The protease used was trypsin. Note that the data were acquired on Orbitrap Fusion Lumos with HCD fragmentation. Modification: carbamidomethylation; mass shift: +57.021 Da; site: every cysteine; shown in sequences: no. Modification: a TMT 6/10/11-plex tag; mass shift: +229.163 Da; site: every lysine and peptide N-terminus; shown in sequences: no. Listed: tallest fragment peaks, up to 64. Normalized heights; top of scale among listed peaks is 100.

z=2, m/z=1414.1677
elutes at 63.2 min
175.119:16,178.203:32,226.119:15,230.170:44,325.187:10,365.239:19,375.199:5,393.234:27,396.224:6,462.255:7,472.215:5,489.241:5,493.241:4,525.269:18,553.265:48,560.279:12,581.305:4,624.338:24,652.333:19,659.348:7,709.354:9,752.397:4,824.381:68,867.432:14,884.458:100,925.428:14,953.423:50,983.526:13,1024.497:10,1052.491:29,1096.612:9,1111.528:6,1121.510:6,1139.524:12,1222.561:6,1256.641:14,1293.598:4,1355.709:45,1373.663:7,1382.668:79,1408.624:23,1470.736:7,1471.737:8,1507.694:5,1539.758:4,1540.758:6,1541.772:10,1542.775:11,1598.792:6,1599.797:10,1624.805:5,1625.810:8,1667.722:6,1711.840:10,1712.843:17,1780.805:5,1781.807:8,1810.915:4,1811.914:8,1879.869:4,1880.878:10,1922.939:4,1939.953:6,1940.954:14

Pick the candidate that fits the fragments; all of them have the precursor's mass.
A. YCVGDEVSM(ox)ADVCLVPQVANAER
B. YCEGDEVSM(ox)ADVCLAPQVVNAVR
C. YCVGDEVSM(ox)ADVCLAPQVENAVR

Candidate A.

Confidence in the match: 99%
Fragment matches: 175.12 = y1+, 226.12 = int. PQ, 230.17 = whole tag, 325.19 = int. VPQ, 365.24 = a1+, 375.20 = y3+, 393.23 = b1+, 396.22 = int. PQVA, 472.22 = y4-NH3+, 489.24 = y4+, 525.27 = a2+, 553.27 = b2+, 560.28 = y5+, 581.31 = int. PQVANA, 624.34 = a3+, 652.33 = b3+, 659.35 = y6+, 709.35 = b4+, 824.38 = b5+, 867.43 = y8-NH3+, 884.46 = y8+, 925.43 = a6+, 953.42 = b6+, 983.53 = y9+, 1024.50 = a7+, 1052.49 = b7+, 1096.61 = y10+, 1111.53 = a8+, 1121.51 = b8-H2O+, 1139.52 = b8+, 1222.56 = b9-CH4SO+, 1256.64 = y11+, 1293.60 = b10-CH4SO+, 1355.71 = y12+, 1408.62 = b11-CH4SO+, 1470.74 = y13+, 1471.74 = y13+ isotope, 1507.69 = b12-CH4SO+, 1541.77 = y14+, 1542.78 = y14+ isotope, 1624.81 = y15-CH4SO+, 1625.81 = y15-CH4SO+ isotope, 1667.72 = b13-CH4SO+, 1711.84 = y16-CH4SO+, 1712.84 = y16-CH4SO+ isotope, 1780.81 = b14-CH4SO+, 1781.81 = b14-CH4SO+ isotope, 1810.92 = y17-CH4SO+, 1811.91 = y17-CH4SO+ isotope, 1879.87 = b15-CH4SO+, 1880.88 = b15-CH4SO+ isotope, 1939.95 = y18-CH4SO+, 1940.95 = y18-CH4SO+ isotope